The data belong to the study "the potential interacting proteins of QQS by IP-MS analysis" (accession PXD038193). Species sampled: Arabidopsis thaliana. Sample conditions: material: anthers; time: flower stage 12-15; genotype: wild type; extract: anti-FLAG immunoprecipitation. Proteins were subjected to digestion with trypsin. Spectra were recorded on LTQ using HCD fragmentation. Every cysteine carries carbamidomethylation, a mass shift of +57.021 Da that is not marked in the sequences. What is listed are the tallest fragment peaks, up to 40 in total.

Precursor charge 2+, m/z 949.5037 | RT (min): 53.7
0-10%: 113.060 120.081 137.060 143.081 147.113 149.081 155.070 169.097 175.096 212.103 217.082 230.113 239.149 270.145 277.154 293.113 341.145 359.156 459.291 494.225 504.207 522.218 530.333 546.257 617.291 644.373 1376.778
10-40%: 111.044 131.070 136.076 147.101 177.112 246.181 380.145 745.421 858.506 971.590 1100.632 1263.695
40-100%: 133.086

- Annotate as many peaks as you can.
  y1 +K (147.113), y2 +V (246.181), y4 +NV (459.291), y5 +A (530.333), y6 +N (644.373), y7 +T (745.421), y8 +L (858.506), y9 +I (971.590), y10 +E (1100.632), y11 +Y (1263.695), y12 +L (1376.778), b2 +AA (143.081), b3 +S (230.113), b4 +E (359.156), b5 +Y (522.218), b3-H2O (212.103), b4-H2O (341.145), b5-H2O (504.207), b6-H2O (617.291), a5 (494.225), internal SE (217.082), internal YL (277.154), internal EY (293.113), internal SEY (380.145), immonium Y (136.076)

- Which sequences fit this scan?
  AASEYLYEILTNANVVK
Confidence in the match: confident, 99%

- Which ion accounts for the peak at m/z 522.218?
  The peak at m/z 522.218 is the ion b5, which here means the first 5 residues (AASEY), charge 1+.

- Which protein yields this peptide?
  Signal recognition particle receptor subunit beta (C24_LOCUS21274, A0A5S9Y1P0), residues 177 to 193 (not unique: other genes encoding it, 1).